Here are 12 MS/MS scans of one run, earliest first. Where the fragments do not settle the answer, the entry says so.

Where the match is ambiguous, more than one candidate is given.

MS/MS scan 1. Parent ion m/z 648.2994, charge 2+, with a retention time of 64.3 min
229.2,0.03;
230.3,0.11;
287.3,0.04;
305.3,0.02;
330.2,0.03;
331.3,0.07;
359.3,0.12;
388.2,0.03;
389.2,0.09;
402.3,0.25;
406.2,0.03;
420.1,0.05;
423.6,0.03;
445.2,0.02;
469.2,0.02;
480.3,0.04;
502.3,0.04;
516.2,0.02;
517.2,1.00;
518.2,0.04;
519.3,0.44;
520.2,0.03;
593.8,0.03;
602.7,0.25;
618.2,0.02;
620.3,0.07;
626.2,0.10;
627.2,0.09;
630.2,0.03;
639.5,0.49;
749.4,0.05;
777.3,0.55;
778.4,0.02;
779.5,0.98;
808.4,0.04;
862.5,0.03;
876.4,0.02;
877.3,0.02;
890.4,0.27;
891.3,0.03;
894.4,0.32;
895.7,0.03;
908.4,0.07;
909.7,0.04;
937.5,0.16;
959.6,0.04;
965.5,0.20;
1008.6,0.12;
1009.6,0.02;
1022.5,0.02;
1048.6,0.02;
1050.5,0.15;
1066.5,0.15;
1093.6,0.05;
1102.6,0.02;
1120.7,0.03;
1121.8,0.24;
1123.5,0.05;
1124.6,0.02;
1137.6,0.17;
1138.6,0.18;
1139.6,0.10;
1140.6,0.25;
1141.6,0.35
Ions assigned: 406.2 -> y3; 519.3 -> y4; 779.5 -> y6; 894.4 -> y7; 287.3 -> b1; 402.3 -> b2; 517.2 -> b3; 777.3 -> b5; 890.4 -> b6; 1050.5 -> b7; 229.2 -> y2-17; 388.2 -> y3-18; 389.2 -> y3-17; 502.3 -> y4-17; 876.4 -> y7-18; 877.3 -> y7-17; 620.3 -> a4; 749.4 -> a5; 862.5 -> a6; 1022.5 -> a7; 639.5 -> parent-18^2; 518.2 -> b3 isotope; 520.2 -> y4 isotope; 778.4 -> b5 isotope; 891.3 -> b6 isotope
First choice: [+229.1629]-GDDMELC[+57.0215]AR (prob. 99%)
Formula: C48[13C]4H87N14[15N]O19S2; Theoretical neutral mass: 1294.5849 Da; Backbone bonds with an ion: 6 of 8; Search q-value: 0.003; Protein: Apoptosis inhibitory 5 (PAPYR_4400, A0ABQ8UMG6); Position in protein: 278-286

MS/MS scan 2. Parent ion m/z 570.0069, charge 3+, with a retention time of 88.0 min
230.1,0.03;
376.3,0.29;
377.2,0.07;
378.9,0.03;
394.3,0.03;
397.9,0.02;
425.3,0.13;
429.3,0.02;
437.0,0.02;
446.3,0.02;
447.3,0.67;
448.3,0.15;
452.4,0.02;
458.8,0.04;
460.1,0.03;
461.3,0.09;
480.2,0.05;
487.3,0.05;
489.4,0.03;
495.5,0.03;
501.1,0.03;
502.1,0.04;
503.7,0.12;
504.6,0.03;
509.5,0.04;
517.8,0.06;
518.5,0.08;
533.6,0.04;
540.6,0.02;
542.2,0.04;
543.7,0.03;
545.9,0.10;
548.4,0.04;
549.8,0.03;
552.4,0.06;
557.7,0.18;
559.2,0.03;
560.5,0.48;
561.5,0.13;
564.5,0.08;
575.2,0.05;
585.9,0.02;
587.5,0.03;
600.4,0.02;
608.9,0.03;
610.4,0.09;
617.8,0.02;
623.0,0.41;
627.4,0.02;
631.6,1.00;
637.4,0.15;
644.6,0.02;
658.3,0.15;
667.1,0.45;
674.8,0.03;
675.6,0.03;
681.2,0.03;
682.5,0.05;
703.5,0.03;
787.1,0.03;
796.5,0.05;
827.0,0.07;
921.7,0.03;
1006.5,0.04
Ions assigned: 376.3 -> y1; 447.3 -> y2; 560.5 -> y3; 394.3 -> y5^2; 503.7 -> y7^2; 487.3 -> b2; 703.5 -> b4; 461.3 -> b6^2; 518.5 -> b7^2; 631.6 -> b9^2; 667.1 -> b10^2; 658.3 -> b10-17^2 or b10-18^2; 377.2 -> y1 isotope; 448.3 -> y2 isotope; 561.5 -> y3 isotope
First choice: K[+229.1629]ESEFANLIAK[+229.1629] (prob. 85%) / [+229.1629]-KESEFANLIAK[+229.1629] (prob. 5%)
Positional isomers that this scan does not fully resolve.
Formula: C72[13C]8H132N16[15N]2O22; Theoretical neutral mass: 1706.9973 Da; Backbone bonds with an ion: 7 of 10; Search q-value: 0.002; Protein: 60S ribosomal protein L7a (PAPYR_7921, Q3SAE0); Position in protein: 24-34

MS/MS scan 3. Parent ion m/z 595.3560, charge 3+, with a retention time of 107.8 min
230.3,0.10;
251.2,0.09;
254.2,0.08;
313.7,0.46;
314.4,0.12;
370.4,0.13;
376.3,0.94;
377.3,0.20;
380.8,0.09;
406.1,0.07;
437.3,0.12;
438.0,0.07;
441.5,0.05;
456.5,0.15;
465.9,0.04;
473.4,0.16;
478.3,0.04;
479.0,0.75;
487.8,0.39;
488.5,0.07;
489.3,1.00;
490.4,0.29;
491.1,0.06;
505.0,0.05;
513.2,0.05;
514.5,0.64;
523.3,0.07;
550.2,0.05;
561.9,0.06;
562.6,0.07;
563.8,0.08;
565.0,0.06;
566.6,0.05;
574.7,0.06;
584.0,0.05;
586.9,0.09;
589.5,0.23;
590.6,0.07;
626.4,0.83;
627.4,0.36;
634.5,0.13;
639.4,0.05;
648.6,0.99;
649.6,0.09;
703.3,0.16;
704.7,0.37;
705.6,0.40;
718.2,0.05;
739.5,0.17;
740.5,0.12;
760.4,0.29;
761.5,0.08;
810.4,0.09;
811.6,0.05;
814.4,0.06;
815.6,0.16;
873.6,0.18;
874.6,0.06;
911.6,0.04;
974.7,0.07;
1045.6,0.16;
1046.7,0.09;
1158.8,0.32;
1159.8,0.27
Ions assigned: 376.3 -> y1; 489.3 -> y2; 626.4 -> y3; 313.7 -> y3^2; 739.5 -> y4; 370.4 -> y4^2; 911.6 -> y6; 456.5 -> y6^2; 703.3 -> b4; 760.4 -> b5; 380.8 -> b5^2; 873.6 -> b6; 437.3 -> b6^2; 974.7 -> b7; 487.8 -> b7^2; 1045.6 -> b8; 523.3 -> b8^2; 1158.8 -> b9; 648.6 -> b10^2; 704.7 -> b11^2; 479.0 -> b7-18^2; 514.5 -> b8-18^2; 639.4 -> b10-18^2; 377.3 -> y1 isotope; 490.4 -> y2 isotope; 627.4 -> y3 isotope; 761.5 -> b5 isotope; 874.6 -> b6 isotope; 1046.7 -> b8 isotope; 1159.8 -> b9 isotope
First choice: [+229.1629]-C[+57.0215]Q[+0.9840]ALGITALHIK[+229.1629] (prob. 90%)
Formula: C74[13C]8H140N18[15N]2O21S; Theoretical neutral mass: 1783.0432 Da; Backbone bonds with an ion: 8 of 11; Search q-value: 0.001; Protein: Small subunit ribosomal protein S14e (PAPYR_1246, A0ABQ9YMN4); Position in protein: 94-105

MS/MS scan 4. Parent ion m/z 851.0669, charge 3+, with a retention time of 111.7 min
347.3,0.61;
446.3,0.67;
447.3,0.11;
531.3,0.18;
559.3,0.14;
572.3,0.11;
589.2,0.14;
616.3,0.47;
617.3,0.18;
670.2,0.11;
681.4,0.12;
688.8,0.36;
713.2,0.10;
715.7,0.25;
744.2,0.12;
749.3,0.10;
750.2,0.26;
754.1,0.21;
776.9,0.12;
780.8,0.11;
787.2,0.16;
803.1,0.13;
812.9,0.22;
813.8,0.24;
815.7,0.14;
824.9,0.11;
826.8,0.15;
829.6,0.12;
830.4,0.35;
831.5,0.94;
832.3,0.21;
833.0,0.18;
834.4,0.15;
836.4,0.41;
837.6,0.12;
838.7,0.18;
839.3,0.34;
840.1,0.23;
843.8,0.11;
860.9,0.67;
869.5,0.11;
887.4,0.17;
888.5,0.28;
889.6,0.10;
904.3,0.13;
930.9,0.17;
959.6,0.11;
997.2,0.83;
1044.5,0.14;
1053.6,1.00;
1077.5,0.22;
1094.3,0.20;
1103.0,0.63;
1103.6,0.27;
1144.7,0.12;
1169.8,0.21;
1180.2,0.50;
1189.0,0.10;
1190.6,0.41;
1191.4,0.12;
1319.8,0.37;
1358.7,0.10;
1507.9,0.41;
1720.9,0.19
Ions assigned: nothing assigned
First choice: no reliable match

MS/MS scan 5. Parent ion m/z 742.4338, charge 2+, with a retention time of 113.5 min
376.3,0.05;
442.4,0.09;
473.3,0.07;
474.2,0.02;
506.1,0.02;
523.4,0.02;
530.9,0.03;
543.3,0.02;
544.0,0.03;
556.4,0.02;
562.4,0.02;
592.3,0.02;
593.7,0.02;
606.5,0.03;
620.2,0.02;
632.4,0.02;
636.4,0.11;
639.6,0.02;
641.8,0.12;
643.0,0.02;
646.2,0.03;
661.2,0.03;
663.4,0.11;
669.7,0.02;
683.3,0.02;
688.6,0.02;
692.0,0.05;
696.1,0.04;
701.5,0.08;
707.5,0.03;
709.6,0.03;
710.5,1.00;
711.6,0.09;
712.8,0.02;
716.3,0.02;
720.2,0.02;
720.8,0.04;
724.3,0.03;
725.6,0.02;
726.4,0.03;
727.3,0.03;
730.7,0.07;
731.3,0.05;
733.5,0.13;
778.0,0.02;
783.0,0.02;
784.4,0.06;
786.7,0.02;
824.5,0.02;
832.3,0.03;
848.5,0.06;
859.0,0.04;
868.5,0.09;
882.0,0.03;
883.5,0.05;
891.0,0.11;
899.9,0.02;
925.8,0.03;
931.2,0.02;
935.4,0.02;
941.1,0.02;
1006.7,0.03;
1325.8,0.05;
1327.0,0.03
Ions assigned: 376.3 -> y1; 523.4 -> y2; 636.4 -> y3; 1006.7 -> y7; 848.5 -> b6
First choice: [+229.1629]-TM[+15.9949]AALDLFK[+229.1629] (prob. 90%)
Formula: C62[13C]8H116N12[15N]2O18S; Theoretical neutral mass: 1482.8522 Da; Backbone bonds with an ion: 4 of 8; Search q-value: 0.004; Protein: Cell division control protein 48 E (PAPYR_6990, A0ABQ8UE22); Position in protein: 114-122

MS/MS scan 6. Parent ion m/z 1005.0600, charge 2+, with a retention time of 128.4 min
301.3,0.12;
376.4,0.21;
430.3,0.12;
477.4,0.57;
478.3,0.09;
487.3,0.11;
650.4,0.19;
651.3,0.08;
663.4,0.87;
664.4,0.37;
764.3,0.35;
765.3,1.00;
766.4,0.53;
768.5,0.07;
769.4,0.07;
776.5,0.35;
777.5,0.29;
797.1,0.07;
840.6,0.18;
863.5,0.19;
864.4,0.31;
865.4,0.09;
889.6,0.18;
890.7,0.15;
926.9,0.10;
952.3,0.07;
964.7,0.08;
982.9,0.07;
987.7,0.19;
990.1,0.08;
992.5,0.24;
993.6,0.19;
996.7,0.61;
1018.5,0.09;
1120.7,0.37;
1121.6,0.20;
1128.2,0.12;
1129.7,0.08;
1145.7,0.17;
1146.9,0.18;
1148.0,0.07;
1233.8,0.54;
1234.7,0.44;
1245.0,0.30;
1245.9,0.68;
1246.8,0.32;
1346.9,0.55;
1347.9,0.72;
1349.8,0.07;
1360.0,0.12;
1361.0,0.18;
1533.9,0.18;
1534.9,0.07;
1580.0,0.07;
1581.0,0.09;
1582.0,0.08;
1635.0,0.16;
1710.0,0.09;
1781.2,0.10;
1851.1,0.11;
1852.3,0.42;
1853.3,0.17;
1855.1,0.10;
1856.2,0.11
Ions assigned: 376.4 -> y1; 477.4 -> y2; 663.4 -> y3; 776.5 -> y4; 889.6 -> y5; 1145.7 -> y7; 1245.0 -> y8; 1360.0 -> y9; 1580.0 -> y11; 301.3 -> b1; 430.3 -> b2; 487.3 -> b3; 650.4 -> b4; 765.3 -> b5; 864.4 -> b6; 992.5 -> b7; 1120.7 -> b8; 1233.8 -> b9; 1346.9 -> b10; 964.7 -> a7; 478.3 -> y2 isotope; 651.3 -> b4 isotope; 664.4 -> y3 isotope; 766.4 -> b5 isotope; 865.4 -> b6 isotope; 993.6 -> b7 isotope; 1121.6 -> b8 isotope; 1234.7 -> b9 isotope
First choice: [+229.1629]-AQ[+0.9840]GYDVQQLIWTK[+229.1629] (prob. 98%)
Formula: C87[13C]8H147N19[15N]2O26; Theoretical neutral mass: 2008.1035 Da; Backbone bonds with an ion: 12 of 12; Protein: Membrane protein (PAPYR_5999, A0ABQ8ULF5); Position in protein: 250-262

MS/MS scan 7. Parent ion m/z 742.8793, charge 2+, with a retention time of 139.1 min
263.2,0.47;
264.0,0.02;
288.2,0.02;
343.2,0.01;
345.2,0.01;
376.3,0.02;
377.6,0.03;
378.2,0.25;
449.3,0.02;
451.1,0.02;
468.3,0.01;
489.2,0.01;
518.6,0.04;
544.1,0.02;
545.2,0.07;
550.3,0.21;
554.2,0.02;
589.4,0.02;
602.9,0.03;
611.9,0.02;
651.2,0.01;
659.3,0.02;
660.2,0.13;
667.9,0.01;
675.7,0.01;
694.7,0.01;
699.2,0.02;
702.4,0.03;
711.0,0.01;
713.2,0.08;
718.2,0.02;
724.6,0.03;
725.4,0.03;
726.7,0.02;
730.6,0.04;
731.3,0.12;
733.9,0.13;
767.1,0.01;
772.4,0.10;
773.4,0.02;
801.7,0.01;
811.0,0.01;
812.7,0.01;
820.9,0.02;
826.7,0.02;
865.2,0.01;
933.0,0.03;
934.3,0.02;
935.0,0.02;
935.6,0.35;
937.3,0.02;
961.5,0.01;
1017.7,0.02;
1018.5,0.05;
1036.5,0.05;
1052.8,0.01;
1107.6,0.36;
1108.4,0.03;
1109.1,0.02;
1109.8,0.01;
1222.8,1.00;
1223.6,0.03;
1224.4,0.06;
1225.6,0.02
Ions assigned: 263.2 -> y2; 378.2 -> y3; 550.3 -> y5; 713.2 -> y6; 659.3 -> b4; 772.4 -> b5; 935.6 -> b6; 1036.5 -> b7; 1107.6 -> b8; 1222.8 -> b9; 1018.5 -> b7-18; 733.9 -> parent-18^2; 773.4 -> b5 isotope; 1108.4 -> b8 isotope; 1223.6 -> b9 isotope
First choice: [+229.1629]-SVQDLYTADPF (prob. 99%)
Formula: C65[13C]4H102N13[15N]O22; Theoretical neutral mass: 1483.7398 Da; Backbone bonds with an ion: 6 of 10; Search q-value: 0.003; Protein: G domain-containing protein (PAPYR_382, A0ABQ8UYD6); Position in protein: 85-95

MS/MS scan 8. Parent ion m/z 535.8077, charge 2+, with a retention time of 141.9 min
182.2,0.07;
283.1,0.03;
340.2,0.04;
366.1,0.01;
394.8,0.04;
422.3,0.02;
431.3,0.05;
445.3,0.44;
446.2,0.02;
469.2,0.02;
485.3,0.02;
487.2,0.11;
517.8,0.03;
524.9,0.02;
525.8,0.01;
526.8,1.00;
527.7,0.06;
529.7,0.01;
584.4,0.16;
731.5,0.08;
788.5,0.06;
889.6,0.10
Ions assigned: 182.2 -> y1; 283.1 -> y2; 340.2 -> y3; 487.2 -> y4; 485.3 -> b3; 584.4 -> b4; 731.5 -> b5; 788.5 -> b6; 889.6 -> b7; 469.2 -> y4-18; 526.8 -> parent-18^2
First choice: [+229.1629]-LAAVFGTY (prob. 99%)
Formula: C49[13C]4H80N9[15N]O13; Theoretical neutral mass: 1069.6011 Da; Backbone bonds with an ion: 5 of 7; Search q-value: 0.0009; Protein: Flavo-diiron protein FprA1 (PAPYR_9608, A0ABQ8UF57)

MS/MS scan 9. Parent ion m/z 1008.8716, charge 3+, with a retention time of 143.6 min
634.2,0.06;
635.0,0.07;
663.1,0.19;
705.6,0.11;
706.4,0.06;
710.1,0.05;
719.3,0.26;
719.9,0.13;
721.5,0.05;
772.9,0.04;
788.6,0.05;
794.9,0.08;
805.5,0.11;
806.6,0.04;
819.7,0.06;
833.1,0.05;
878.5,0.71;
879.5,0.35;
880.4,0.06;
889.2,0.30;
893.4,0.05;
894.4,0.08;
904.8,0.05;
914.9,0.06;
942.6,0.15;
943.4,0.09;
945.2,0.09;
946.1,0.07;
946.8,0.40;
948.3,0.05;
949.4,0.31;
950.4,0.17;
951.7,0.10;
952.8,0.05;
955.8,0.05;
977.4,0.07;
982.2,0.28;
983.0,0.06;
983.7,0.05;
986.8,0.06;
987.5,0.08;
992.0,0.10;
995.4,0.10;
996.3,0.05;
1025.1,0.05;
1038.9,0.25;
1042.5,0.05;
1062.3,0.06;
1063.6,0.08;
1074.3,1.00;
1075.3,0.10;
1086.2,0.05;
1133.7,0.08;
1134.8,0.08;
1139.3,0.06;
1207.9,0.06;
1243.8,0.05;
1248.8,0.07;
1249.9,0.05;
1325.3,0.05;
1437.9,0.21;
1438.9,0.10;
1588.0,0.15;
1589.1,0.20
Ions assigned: 878.5 -> y5; 949.4 -> y6; 1133.7 -> y8; 1248.8 -> y9; 1588.0 -> y12; 805.5 -> b5; 942.6 -> b6; 663.1 -> b10^2; 1437.9 -> b11; 719.3 -> b11^2; 889.2 -> b14^2; 946.8 -> b15^2; 982.2 -> b16^2; 1038.9 -> b17^2; 1074.3 -> b18^2; 806.6 -> b5 isotope; 879.5 -> y5 isotope; 943.4 -> b6 isotope; 950.4 -> y6 isotope; 1249.9 -> y9 isotope; 1438.9 -> b11 isotope
First choice: [+229.1629]-EFEAVHPVEGLPEIDALAPEFQ[+0.9840]K[+229.1629] (prob. 95%)
Formula: C134[13C]8H216N28[15N]2O42; Theoretical neutral mass: 3023.5897 Da; Backbone bonds with an ion: 9 of 22; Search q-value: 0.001; Protein: Phosphoenolpyruvate synthase (PAPYR_4455, A0ABQ8UQ76); Position in protein: 104-126

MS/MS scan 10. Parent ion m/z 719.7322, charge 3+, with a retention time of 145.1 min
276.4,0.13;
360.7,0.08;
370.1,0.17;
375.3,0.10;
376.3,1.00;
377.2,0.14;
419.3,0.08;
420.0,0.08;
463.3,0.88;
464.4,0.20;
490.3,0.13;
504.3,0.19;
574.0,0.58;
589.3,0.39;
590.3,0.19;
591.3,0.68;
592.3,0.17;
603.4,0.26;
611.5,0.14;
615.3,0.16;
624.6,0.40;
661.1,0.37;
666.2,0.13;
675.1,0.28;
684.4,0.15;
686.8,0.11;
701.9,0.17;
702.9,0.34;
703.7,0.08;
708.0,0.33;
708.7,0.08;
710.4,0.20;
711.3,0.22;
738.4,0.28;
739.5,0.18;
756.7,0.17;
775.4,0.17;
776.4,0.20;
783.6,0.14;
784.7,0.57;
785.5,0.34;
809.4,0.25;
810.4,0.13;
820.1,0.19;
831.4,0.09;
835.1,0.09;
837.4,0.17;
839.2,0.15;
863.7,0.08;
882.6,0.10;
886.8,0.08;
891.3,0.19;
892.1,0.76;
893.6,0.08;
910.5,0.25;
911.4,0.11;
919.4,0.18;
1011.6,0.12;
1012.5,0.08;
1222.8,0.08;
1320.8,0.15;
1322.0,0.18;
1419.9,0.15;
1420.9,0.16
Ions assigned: 376.3 -> y1; 463.3 -> y2; 591.3 -> y3; 738.4 -> y4; 837.4 -> y5; 419.3 -> y5^2; 574.0 -> y8^2; 624.6 -> y9^2; 675.1 -> y10^2; 756.7 -> y11^2; 490.3 -> b4; 589.3 -> b5; 809.4 -> b7; 910.5 -> b8; 1011.6 -> b9; 611.5 -> b11^2; 1320.8 -> b12; 661.1 -> b12^2; 1419.9 -> b13; 710.4 -> b13^2; 891.3 -> b16^2; 882.6 -> b16-18^2; 377.2 -> y1 isotope; 464.4 -> y2 isotope; 590.3 -> b5 isotope; 592.3 -> y3 isotope; 810.4 -> b7 isotope; 911.4 -> b8 isotope; 1012.5 -> b9 isotope; 1420.9 -> b13 isotope
First choice: VDFQVGYTTPLVVFQSK[+229.1629] (prob. 99%)
Formula: C99[13C]4H158N21[15N]O28; Theoretical neutral mass: 2156.1720 Da; Backbone bonds with an ion: 12 of 16; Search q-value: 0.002; Protein: Dolichyl-diphosphooligosaccharide--protein glycosyltransferase subunit 1 (PAPYR_1777, A0ABQ8UTC9); Position in protein: 361-377

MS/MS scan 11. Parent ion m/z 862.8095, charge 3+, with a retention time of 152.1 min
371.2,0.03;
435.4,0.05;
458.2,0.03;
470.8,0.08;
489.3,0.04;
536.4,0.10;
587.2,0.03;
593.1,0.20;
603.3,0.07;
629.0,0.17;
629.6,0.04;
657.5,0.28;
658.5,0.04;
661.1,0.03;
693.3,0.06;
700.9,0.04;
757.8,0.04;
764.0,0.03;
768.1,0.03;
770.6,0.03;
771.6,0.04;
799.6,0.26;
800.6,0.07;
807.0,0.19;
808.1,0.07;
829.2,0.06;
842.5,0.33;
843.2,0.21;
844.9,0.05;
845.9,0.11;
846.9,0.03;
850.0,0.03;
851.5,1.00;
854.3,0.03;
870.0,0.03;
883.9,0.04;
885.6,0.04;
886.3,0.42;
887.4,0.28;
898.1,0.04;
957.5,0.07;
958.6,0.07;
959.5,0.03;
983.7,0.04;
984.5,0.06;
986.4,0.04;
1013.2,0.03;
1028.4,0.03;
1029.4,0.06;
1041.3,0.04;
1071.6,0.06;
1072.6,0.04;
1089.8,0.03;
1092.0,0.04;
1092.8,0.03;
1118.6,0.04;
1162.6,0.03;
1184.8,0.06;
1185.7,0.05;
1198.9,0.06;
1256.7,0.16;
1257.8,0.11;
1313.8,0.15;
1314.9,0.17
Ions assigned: 489.3 -> y5; 603.3 -> y7; 799.6 -> y9; 886.3 -> y10; 957.5 -> y11; 850.0 -> y18^2; 1071.6 -> b9; 536.4 -> b9^2; 1184.8 -> b10; 593.1 -> b10^2; 1313.8 -> b11; 657.5 -> b11^2; 371.2 -> y4-17; 1072.6 -> b9 isotope; 1185.7 -> b10 isotope
First choice: [+229.1629]-LSAAEVSALLEPM[+15.9949]AASPVGGTAAAR with an M+1 precursor (prob. 90%)
Formula: C108[13C]4H190N29[15N]O37S; Theoretical neutral mass: 2584.3733 Da; Backbone bonds with an ion: 9 of 24; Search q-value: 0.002; Protein: Sperm flagellar protein 2 (PAPYR_6105, A0ABQ8UKY8); Position in protein: 1889-1913

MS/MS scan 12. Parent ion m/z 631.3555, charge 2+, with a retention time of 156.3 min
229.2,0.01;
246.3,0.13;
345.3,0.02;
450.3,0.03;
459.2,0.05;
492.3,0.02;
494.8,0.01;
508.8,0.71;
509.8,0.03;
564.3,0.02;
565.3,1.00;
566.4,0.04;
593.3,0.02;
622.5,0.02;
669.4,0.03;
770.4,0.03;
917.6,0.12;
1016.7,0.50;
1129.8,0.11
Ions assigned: 246.3 -> y2; 345.3 -> y3; 492.3 -> y4; 593.3 -> y5; 669.4 -> b3; 770.4 -> b4; 917.6 -> b5; 1016.7 -> b6; 1129.8 -> b7; 229.2 -> y2-17; 622.5 -> parent-18^2
First choice: [+229.1629]-YLYTFVLN (prob. 99%)
Formula: C60[13C]4H93N10[15N]O15; Theoretical neutral mass: 1260.6957 Da; Backbone bonds with an ion: 5 of 7; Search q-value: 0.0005; Protein: Large subunit ribosomal protein L38e (PAPYR_7711, A0ABQ8UC90); Position in protein: 41-48

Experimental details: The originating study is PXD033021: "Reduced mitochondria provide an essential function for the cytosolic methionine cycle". Sample from Paratrimastix pyriformis. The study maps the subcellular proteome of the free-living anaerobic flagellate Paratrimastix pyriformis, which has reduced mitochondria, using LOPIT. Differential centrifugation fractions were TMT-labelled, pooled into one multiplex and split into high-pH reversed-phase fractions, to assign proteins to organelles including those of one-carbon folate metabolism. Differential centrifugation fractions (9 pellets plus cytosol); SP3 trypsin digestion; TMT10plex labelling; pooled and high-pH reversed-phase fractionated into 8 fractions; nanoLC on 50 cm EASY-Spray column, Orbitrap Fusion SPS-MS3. Sample details: material: cells; tmt channels: differential centrifugation subcellular fractions (LOPIT). Cleavage enzyme: trypsin. Tandem mass spectra were obtained on Orbitrap Fusion by means of CID fragmentation. MS2 resolution: low (0.5 m/z tolerance).